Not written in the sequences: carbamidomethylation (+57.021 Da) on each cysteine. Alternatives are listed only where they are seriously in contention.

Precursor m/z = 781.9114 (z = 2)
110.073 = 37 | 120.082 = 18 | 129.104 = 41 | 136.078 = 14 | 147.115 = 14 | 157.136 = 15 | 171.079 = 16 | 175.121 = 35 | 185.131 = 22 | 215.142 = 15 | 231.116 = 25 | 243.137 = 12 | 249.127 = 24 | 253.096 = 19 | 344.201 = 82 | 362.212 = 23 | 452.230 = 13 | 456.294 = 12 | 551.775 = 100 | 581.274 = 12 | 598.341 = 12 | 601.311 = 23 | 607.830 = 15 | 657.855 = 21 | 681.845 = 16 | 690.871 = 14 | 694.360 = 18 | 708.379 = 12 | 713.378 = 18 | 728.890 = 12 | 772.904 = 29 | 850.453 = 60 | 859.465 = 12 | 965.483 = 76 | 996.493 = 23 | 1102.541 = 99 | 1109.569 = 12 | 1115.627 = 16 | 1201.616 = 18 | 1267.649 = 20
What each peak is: 175.121 y1 +R, 452.230 y3 +NY, 581.274 y4 +E, 694.360 y5 +I, 850.453 y7 +GV, 965.483 y8 +N(deam), 1102.541 y9 +H, 551.775 y9++, 1201.616 y10 +V, 601.311 y10++, 657.855 y11++ +L, 708.379 y12++ +T, 249.127 b2 +FT, 362.212 b3 +L, 598.341 b5 +VH, 713.378 b6 +N(deam), 231.116 b2-H2O, 344.201 b3-H2O, 772.904 parent-H2O++, 215.142 internal TL, 243.137 internal IE, 253.096 internal HN(deam), 110.073 imm H, 120.082 imm F, 136.078 imm Y
Putative peptide: FTLVHN(deam)GVIENYR (near certain)
Precursor mass error: +12.4 ppm
Explained intensity: 76%
Order not shown by the fragments: G7-V8, N11-Y12

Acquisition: Conditions of this sample: material: bacterial cells; medium: meat simulation medium; time: exponential growth phase. The enzyme used for digestion was trypsin. Fragmentation was carried out by HCD, with Q Exactive HF-X as the instrument.